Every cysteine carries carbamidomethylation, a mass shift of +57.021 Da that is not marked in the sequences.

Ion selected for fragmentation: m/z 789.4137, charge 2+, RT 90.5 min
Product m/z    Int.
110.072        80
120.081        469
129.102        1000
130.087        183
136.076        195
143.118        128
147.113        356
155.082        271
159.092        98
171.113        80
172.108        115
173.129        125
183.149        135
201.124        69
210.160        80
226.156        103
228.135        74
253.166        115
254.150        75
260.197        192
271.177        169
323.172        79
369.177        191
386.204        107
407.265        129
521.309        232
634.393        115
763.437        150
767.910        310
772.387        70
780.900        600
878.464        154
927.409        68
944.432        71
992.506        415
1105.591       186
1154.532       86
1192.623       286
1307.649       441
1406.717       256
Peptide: [Carbamyl]-KVDSLNDEINFLK (confidence 99%)
Formula: C69H112N18O24 | Calculated mass: 1576.8097 Da | Explained intensity: 80% | From protein: Keratin, type II cytoskeletal 4 (KRT4, P19013) | Species: Homo sapiens | Measured neutral mass: 1576.813 Da | Residues the ladder does not order: none
Peak identities: 147.113 (y1 +K), 260.197 (y2 +L), 407.265 (y3 +F), 521.309 (y4 +N), 634.393 (y5 +I), 763.437 (y6 +E), 878.464 (y7 +D), 992.506 (y8 +N), 1105.591 (y9 +L), 1192.623 (y10 +S), 1307.649 (y11 +D), 1406.717 (y12 +V), 172.108 (b1 +[Carbamyl]-K), 271.177 (b2 +V), 386.204 (b3 +D), 944.432 (b8), 129.102 (y1-H2O), 130.087 (y1-NH3), 253.166 (b2-H2O), 254.150 (b2-NH3), 369.177 (b3-NH3), 927.409 (b8-NH3), 1154.532 (b10-NH3), 780.900 (prec-NH3++), 173.129 (int SL-CO), 201.124 (int SL), 228.135 (int LN), 120.081 (immonium F)

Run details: Sample source (organism): Homo sapiens. The sample: material: saliva; clinical group: healthy; fraction: 2. Precursor fragmentation: HCD.